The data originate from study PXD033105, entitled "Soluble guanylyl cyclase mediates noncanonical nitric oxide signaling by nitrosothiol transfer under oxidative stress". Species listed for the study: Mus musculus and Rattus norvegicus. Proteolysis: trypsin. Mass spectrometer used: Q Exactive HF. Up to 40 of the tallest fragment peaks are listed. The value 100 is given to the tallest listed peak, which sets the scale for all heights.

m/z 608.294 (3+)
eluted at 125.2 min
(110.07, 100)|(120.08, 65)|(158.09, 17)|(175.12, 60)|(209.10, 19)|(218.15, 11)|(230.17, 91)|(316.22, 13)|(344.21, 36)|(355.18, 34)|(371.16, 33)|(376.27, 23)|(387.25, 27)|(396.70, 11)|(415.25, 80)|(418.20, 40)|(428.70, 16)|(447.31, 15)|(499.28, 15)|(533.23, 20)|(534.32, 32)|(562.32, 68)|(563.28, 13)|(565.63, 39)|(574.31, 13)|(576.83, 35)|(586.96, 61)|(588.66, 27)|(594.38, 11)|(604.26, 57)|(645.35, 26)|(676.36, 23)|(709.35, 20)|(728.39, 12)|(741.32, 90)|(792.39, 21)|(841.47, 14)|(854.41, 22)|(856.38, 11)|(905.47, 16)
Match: [+229.1629]-NAFM[+15.9949]M[+15.9949]LIHADQDR (high, 99%)
Molecular formula: C74[13C]4H124N21[15N]O24S2; Theoretical neutral mass: 1821.8705 Da; Share of listed intensity explained: 77%; Bonds covered: 11 of 12; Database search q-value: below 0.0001; Neutral mass: 1821.860 Da; Order taken from the database: Q11-D12
Annotated peaks:
* 110.07 = immonium H
* 230.17 = tag ion
* 741.32 = y6
* 415.25 = b2
* 562.32 = b3
* 120.08 = immonium F
* 586.96 = p-CH4SO+++
* 175.12 = y1
* 604.26 = y5
* 418.20 = y3
* 344.21 = b1
* 371.16 = y6++
* 534.32 = a3
* 387.25 = a2
* 645.35 = b4-CH4SO
* 854.41 = y7
* 792.39 = b5-CH4SO
* 533.23 = y4
* 709.35 = b4
* 209.10 = int HA
* 158.09 = y1-NH3
* 905.47 = b6-CH4SO
* 316.22 = a1
* 856.38 = b5